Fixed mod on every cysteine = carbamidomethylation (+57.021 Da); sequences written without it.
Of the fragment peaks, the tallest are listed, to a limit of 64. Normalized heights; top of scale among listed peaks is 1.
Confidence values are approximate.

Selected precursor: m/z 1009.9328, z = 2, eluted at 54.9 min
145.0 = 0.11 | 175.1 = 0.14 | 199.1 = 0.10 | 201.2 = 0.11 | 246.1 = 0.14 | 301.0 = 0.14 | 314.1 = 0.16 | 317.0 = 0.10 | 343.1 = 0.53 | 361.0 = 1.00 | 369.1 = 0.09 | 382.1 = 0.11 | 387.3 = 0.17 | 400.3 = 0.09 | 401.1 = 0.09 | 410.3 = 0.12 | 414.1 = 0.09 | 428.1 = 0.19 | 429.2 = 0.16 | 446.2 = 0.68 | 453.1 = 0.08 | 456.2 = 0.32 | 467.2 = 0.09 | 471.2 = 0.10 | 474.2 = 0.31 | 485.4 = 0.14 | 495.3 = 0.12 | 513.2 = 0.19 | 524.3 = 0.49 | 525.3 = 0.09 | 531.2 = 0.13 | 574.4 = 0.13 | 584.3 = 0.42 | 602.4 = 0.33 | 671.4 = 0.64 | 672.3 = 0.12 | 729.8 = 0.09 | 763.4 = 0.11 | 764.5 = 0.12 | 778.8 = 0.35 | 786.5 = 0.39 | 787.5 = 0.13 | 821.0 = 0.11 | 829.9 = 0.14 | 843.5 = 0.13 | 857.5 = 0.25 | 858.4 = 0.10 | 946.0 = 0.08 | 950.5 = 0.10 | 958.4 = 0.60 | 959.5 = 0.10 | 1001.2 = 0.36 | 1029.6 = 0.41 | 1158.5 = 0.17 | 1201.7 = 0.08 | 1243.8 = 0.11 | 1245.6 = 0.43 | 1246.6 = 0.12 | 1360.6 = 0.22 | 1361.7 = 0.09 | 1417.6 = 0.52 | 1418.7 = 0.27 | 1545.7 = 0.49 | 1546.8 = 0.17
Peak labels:
175.1: y1 +R
467.2: y3 +YE
524.3: y4 +G
671.4: y5 +F
786.5: y6 +D
857.5: y7 +A
958.4: y8 +T
1029.6: y9 +A
1158.5: y10 +E
1245.6: y11 +S
1360.6: y12 +D
1417.6: y13 +G
1545.7: y15 +GA
829.9: y16++ +I
145.0: b2 +SG
246.1: b3 +T
361.0: b4 +D
474.2: b5 +I
531.2: b6 +G
602.4: b7 +A
764.5: y15-H2O++
343.1: b4-H2O
456.2: b5-H2O
513.2: b6-H2O
584.3: b7-H2O
843.5: b10-H2O
446.2: a5
574.4: a7
1001.2: precursor-H2O++
525.3: y4 iso1
672.3: y5 iso1
787.5: y6 iso1
858.4: y7 iso1
959.5: y8 iso1
1246.6: y11 iso1
1361.7: y12 iso1
1418.7: y13 iso1
1546.8: y15 iso1
Putative peptide: SGTDIGAGDSEATADFGYER
Assignment confidence: 99%
Other possibilities: none found
Chemical formula: C83H123N23O36; Calculated monoisotopic mass: 2017.8501 Da; Error: +0.5 ppm; Matched intensity: 78%; Bond coverage: 17 of 19; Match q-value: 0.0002; From protein: Ubiquinone/menaquinone biosynthesis C-methyltransferase UbiE (ubiE, A0AAX3WED8); Measured neutral mass: 2017.851 Da

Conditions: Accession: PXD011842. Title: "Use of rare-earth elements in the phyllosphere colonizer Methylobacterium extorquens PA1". Source organism: Methylorubrum extorquens PA1. The study examines how rare-earth elements such as La3+ regulate methanol dehydrogenases and other proteins in the phyllosphere bacterium Methylobacterium extorquens PA1. Proteomes of bacteria recovered from Arabidopsis thaliana leaves (in planta) were compared with those of bacteria grown on plates, and La3+-regulated proteins were identified in defined media. Sample details: strain: PA1; material: bacterial cells. The sample was digested using trypsin. Instrument: Orbitrap Fusion; fragmentation: HCD. Expect fragment mass errors of up to 0.5 m/z.